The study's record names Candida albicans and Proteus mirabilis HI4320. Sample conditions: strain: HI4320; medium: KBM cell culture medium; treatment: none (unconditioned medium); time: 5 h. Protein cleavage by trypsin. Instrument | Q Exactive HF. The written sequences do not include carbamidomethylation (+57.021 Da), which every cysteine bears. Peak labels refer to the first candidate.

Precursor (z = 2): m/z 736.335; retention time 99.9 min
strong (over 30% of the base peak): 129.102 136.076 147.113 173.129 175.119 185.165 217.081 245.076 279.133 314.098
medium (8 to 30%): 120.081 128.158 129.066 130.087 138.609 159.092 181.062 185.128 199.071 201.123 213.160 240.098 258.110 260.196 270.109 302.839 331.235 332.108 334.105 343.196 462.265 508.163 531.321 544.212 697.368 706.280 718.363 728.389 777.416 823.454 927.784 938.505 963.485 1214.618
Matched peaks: 147.113 y1; 331.235 y3; 531.321 y5; 245.076 b2; 332.108 b3; 129.102 y1-H2O; 130.087 y1-NH3; 201.123 y2-NH3; 777.416 y7-CH4SO; 314.098 b3-H2O; 217.081 a2; 334.105 DAM(ox) internal; 136.076 imm. Y
ID: DESIDAM(ox)YAELAK
Confidence: 0.90
Next best: none found
Molecular formula: C62H98N14O25S
Theoretical neutral mass: 1470.6548 Da
Cleavages seen: 5 of 12
Protein match: Enoyl-[acyl-carrier-protein] reductase [NADH] (fabI, B4EWL3)
Protein positions: 68-80
Neutral mass: 1470.655 Da
Stretches of unproven order: D1-E2, I4-Y8, A9-E10, L11-A12